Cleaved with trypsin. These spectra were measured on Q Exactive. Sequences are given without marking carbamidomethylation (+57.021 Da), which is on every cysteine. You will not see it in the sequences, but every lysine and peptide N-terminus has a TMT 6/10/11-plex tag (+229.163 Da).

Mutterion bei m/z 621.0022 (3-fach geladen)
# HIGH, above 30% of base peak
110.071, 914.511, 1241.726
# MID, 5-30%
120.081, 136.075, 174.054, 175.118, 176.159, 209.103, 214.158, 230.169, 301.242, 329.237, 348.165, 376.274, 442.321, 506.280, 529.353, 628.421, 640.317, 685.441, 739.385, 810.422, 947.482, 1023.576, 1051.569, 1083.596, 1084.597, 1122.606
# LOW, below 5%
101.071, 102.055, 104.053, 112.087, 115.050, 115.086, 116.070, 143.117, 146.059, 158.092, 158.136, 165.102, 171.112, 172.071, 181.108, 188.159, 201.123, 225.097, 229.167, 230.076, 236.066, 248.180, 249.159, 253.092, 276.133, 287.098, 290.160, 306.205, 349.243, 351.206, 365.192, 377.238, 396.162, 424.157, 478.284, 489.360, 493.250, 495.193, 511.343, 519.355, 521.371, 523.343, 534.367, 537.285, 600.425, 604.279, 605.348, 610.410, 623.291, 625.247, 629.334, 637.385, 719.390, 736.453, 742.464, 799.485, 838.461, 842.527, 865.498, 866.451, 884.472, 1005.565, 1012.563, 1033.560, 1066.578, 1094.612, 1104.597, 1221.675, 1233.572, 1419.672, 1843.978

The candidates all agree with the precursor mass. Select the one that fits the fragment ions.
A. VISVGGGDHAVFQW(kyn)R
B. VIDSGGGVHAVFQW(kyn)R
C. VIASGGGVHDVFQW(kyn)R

VISVGGGDHAVFQW(kyn)R, candidate A.

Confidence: fairly high
What each peak is: 175.118 is y1 | 365.192 is y2 | 493.250 is y3 | 640.317 is y4 | 739.385 is y5 | 810.422 is y6 | 947.482 is y7 | 1233.572 is y11 | 1419.672 is y13 | 329.237 is b1 | 442.321 is b2 | 529.353 is b3 | 628.421 is b4 | 685.441 is b5 | 742.464 is b6 | 799.485 is b7 | 914.511 is b8 | 1051.569 is b9 | 1122.606 is b10 | 1221.675 is b11 | 158.092 is y1-NH3 | 348.165 is y2-NH3 | 623.291 is y4-NH3 | 511.343 is b3-H2O | 610.410 is b4-H2O | 1033.560 is b9-H2O | 1104.597 is b10-H2O | 301.242 is a1 | 600.425 is a4 | 1023.576 is a9 | 1094.612 is a10 | 115.050 is internal GG | 143.117 is internal AV-CO | 171.112 is internal AV | 172.071 is internal GGG | 181.108 is internal HA-CO | 201.123 is internal IS | 209.103 is internal HA | 225.097 is internal DH-CO | 230.076 is internal GGD | 253.092 is internal DH | 276.133 is internal FQ | 287.098 is internal GGGD | 101.071 is immonium Q | 110.071 is immonium H | 112.087 is immonium R-NH3 | 120.081 is immonium F | 230.169 is tag ion